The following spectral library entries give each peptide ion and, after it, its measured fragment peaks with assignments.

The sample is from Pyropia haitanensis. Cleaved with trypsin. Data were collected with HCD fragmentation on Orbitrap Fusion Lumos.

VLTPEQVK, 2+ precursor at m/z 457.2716
110.071 (65); 120.080 (27); 129.102 (62) "y1-H2O"; 130.086 (38) "y1-NH3"; 147.113 (77) "y1";
171.113 (51) "int TP-CO"; 175.120 (72); 178.214 (80); 178.252 (28); 181.100 (43);
183.113 (35); 185.165 (999) "a2"; 192.076 (36); 199.109 (57) "int TP"; 209.102 (33);
213.160 (511) "b2"; 215.139 (86) "int LT"; 227.101 (66) "int PE"; 246.183 (39) "y2"; 258.107 (45) "int EQ";
300.673 (299) "y5 2+"; 310.135 (48); 314.206 (72) "b3"; 328.155 (25); 329.163 (27);
342.188 (66) "y6-H2O 2+"; 351.198 (54) "y6 2+"; 355.162 (384) "int PEQ"; 356.246 (29); 357.211 (114) "y3-NH3";
374.241 (131) "y3"; 398.736 (94) "y7-H2O 2+"; 406.223 (46); 426.236 (45); 426.869 (38);
432.862 (43); 433.209 (36); 438.193 (39); 439.202 (30); 448.270 (41) "parent-H2O 2+";
454.233 (143) "int PEQV"; 485.273 (57) "y4-H2O"; 503.287 (146) "y4"; 527.277 (41); 537.267 (51);
555.276 (135); 562.244 (26); 565.264 (56); 580.268 (37); 582.329 (33) "y5-H2O";
600.115 (33); 600.335 (939) "y5"; 600.561 (28); 650.355 (33) "b6-H2O"; 657.354 (81);
667.339 (26); 683.364 (74) "y6-H2O"; 684.394 (30); 701.383 (767) "y6"; 711.363 (156);
796.453 (74) "y7-H2O"; 797.446 (32) "y7-NH3"; 814.467 (117) "y7"; 815.446 (83)
Probability: 0.99

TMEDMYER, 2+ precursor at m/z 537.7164
105.065 (461); 129.102 (242); 130.065 (150); 130.086 (90); 141.102 (78);
147.112 (127); 149.045 (146); 157.097 (501); 159.091 (699); 167.055 (90);
175.118 (126) "y1"; 178.235 (202); 181.060 (284); 187.087 (100); 199.070 (131);
205.100 (581) "a2"; 216.098 (395); 217.084 (288); 223.064 (75); 233.095 (102) "b2";
245.077 (641); 262.141 (160); 281.050 (203); 283.050 (107); 299.063 (551);
300.173 (84); 301.061 (260); 314.098 (77); 331.126 (126); 356.112 (142);
358.160 (112); 359.030 (79); 390.237 (85); 415.038 (85); 416.037 (283);
443.150 (106); 445.190 (83); 467.223 (90) "y3"; 469.199 (80); 477.269 (158);
510.233 (135); 518.248 (83); 518.744 (151); 574.270 (102); 575.284 (152);
591.315 (199); 592.311 (174); 598.269 (301) "y4"; 697.844 (86); 702.334 (101);
703.331 (146); 704.324 (134); 713.293 (359) "y5"; 720.353 (268); 753.340 (89);
824.335 (124) "y6-H2O"; 831.387 (124); 832.383 (225); 842.338 (999) "y6"; 849.397 (436);
850.399 (595); 973.370 (80) "y7"; 1035.477 (240); 1036.479 (556)
Probability: 0.99